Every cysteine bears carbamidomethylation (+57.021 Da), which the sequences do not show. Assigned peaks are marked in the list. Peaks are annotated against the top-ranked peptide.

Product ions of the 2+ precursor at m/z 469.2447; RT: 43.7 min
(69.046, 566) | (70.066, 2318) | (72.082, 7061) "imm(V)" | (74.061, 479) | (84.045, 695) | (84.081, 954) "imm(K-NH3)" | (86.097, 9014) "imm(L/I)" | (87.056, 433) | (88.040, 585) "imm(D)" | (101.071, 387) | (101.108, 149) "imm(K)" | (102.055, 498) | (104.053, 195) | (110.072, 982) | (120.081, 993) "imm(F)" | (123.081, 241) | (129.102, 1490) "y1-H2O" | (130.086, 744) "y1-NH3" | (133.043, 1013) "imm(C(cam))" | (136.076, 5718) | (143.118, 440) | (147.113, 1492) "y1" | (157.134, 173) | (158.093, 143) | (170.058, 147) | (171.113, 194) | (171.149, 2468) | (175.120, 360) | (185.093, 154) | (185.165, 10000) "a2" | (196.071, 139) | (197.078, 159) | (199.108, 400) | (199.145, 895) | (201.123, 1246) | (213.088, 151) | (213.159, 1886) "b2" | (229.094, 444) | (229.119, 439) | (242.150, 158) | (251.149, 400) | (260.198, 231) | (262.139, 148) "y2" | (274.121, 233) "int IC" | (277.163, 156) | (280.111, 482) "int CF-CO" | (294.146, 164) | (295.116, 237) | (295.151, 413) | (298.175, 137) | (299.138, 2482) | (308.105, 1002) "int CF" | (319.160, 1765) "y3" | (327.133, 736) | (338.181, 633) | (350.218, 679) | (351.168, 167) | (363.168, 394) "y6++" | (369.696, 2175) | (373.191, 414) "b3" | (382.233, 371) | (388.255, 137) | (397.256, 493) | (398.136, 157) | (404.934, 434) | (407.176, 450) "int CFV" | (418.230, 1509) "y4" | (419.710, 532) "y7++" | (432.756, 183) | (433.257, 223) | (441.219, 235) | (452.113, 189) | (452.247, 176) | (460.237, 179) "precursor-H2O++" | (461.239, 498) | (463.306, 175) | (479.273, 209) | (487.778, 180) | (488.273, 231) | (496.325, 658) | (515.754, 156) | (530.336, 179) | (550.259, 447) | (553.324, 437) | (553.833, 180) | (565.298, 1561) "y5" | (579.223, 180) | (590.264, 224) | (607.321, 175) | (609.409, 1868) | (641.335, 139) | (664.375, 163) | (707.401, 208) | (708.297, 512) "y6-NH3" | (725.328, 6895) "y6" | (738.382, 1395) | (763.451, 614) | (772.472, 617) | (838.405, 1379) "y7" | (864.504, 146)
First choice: VICFVGDK (99%)
Molecular formula: C42H68N10O12S
Precursor mass error: +1.0 ppm
Intensity explained: 56%
Bond coverage: 7 of 7
Source protein: SWI/SNF-related matrix-associated actin-dependent regulator of chromatin subfamily A member 1 (SMARCA1, P28370)
Position in protein: 260-267
Species: Homo sapiens
Precursor neutral mass: 936.475 Da
Stretches of unproven order: none

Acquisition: organism=Homo sapiens. Sample conditions: strain: U2OS; treatment: hydroxyurea; time: 2 h; extract: His10-SUMO-2 conjugate purification (denaturing). The proteins underwent trypsin digestion. Fragmentation technique: HCD.